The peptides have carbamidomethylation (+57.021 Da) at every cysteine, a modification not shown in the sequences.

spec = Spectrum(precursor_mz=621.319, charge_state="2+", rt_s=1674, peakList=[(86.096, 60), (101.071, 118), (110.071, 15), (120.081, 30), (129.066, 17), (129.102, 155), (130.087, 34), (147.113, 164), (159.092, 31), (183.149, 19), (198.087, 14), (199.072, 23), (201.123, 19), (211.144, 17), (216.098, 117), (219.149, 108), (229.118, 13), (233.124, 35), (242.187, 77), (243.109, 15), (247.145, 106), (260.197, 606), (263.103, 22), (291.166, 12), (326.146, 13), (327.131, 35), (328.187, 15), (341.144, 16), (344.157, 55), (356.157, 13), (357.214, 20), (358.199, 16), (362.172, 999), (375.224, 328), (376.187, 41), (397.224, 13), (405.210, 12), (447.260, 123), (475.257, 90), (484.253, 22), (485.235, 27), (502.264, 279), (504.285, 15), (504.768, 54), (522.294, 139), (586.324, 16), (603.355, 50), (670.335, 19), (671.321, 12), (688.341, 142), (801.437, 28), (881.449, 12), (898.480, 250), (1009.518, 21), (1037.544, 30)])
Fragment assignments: y1+ (147.113), y3+ (291.166), y4+ (405.210), y5+ (502.264), y6+ (688.341), y8+ (898.480), b2+ (216.098), b3+ (344.157), y1-H2O+ (129.102), y1-NH3+ (130.087), y5-H2O+ (484.253), y5-NH3+ (485.235), y6-H2O+ (670.335), y6-NH3+ (671.321), y8-NH3+ (881.449), y9-NH3+ (1009.518), y9-H2O++ (504.768), b2-H2O+ (198.087), b2-NH3+ (199.072), b3-H2O+ (326.146), b3-NH3+ (327.131), internal PNGS (356.157), internal PIW (397.224), immonium L/I (86.096), immonium Q (101.071), immonium W (159.092)
Plausible peptides:
1) TNQPIWPNGSK (99%)
PTMs: none | Bonds covered: 7 of 10 | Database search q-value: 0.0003 | Protein match: Tricalbin (SMACR_02980, A0A8S8ZX74) | Residues: 618-628 | Species: Sordaria macrospora | Observed mass: 1240.623 Da

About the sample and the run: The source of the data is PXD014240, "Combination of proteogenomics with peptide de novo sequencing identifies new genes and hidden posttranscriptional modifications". Taxonomy: Sordaria macrospora. The protease used was trypsin.